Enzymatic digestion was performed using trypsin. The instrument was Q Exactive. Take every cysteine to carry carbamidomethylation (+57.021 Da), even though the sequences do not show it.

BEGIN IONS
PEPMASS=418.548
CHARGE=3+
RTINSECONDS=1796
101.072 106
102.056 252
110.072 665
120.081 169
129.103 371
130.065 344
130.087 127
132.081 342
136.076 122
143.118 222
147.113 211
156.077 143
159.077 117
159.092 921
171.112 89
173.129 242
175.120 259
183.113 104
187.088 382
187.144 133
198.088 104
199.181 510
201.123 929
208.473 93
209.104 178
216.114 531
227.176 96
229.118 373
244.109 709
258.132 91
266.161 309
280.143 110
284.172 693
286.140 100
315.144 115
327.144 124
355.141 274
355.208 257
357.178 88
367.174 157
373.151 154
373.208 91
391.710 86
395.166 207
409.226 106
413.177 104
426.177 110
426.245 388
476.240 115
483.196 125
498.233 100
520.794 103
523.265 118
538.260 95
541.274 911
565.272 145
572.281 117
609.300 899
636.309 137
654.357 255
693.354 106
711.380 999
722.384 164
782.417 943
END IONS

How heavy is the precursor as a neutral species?
Applying (m/z − 1.00728) × 3 yields 1252.622 Da.

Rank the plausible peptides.
VEGWAGIDAAHK (confidence 0.99)

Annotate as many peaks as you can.
mz,ion
102.056,immonium E
110.072,immonium H
129.103,y1-H2O
130.087,y1-NH3
143.118,internal GI-CO
147.113,y1
159.092,immonium W
171.112,internal GI
201.123,a2
209.104,internal AH
216.114,internal GW-CO
229.118,b2
244.109,internal GW
266.161,y2-H2O
280.143,internal AAH
284.172,y2
286.140,b3
315.144,internal GWA
355.141,internal EGW-H2O
355.208,y3
357.178,internal AGID
373.151,internal EGW
391.710,y8++
395.166,internal DAAH
426.245,y4
476.240,y9-NH3++
523.265,y5-H2O
541.274,y5
654.357,y6
711.380,y7
782.417,y8